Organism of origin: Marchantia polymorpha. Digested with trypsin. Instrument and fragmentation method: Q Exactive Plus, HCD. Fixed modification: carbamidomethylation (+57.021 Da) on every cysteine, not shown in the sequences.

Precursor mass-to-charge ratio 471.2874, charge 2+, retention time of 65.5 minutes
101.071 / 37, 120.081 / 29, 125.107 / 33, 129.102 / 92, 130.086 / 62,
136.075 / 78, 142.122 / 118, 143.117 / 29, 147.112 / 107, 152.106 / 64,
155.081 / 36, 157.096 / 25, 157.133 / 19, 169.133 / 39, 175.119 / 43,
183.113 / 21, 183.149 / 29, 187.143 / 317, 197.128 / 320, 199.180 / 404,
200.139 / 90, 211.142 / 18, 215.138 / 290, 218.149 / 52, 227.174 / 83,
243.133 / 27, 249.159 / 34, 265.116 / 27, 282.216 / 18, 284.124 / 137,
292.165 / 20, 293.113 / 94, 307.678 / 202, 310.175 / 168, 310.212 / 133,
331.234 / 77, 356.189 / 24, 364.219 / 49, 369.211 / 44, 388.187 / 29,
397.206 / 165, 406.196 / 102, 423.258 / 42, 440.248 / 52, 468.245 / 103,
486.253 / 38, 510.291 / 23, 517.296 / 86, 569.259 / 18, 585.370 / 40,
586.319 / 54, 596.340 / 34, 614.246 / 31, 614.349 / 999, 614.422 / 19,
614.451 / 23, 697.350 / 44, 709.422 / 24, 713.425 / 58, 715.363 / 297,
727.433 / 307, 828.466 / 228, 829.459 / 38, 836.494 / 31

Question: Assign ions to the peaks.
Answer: 147.112 is y(1) +K, 218.149 is y(2) +A, 331.234 is y(3) +L, 517.296 is y(5) +GE, 614.349 is y(6) +P, 307.678 is y(6)^2+, 727.433 is y(7) +L, 364.219 is y(7)^2+, 215.138 is b(2) +LT, 129.102 is y(1)-H2O, 130.086 is y(1)-NH3, 200.139 is y(2)-H2O, 596.340 is y(6)-H2O, 709.422 is y(7)-H2O, 197.128 is b(2)-H2O, 310.212 is b(3)-H2O, 187.143 is a(2), 155.081 is int. PG, 183.149 is int. LP-CO, 211.142 is int. LP, 243.133 is int. EL, 284.124 is int. PGE, 369.211 is int. TLPG, 397.206 is int. LPGE, 468.245 is int. PGELA

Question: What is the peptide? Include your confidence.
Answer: LTLPGELAK
ID confidence: firm

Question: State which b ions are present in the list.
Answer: b2.

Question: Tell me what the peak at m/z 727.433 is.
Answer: Identity of m/z 727.433: y(7) - the last 7 residues (LPGELAK), charge 1+.

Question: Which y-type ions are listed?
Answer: y1, y2, y3, y5, y6 and y7.

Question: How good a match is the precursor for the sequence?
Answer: Using the theoretical m/z of 471.2869, one obtains an error of +1.0 ppm.